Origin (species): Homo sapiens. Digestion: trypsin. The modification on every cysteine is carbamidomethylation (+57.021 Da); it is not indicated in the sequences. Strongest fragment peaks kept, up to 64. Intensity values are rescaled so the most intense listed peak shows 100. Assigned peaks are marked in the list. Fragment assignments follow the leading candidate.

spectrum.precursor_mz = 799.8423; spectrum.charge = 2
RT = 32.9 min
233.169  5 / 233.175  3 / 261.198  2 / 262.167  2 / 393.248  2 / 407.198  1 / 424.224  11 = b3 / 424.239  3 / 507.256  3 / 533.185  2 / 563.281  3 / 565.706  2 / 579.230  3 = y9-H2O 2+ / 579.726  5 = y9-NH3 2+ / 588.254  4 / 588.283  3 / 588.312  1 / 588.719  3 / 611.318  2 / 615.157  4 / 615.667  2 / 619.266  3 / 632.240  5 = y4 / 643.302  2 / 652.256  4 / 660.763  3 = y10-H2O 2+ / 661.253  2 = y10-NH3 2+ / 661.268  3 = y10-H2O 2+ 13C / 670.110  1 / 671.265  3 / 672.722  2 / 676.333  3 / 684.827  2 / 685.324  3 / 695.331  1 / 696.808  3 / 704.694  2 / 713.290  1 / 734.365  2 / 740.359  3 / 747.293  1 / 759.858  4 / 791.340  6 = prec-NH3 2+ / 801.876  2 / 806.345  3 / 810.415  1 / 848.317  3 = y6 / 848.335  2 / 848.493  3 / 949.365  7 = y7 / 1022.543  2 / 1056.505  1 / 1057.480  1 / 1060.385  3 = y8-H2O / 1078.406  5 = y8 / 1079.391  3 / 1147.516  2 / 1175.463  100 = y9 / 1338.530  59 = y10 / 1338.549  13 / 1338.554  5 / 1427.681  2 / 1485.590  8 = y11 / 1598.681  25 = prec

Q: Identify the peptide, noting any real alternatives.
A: IFYPETTDVY(+79.97)DR
Estimated probability: 0.99
Not ruled out: none found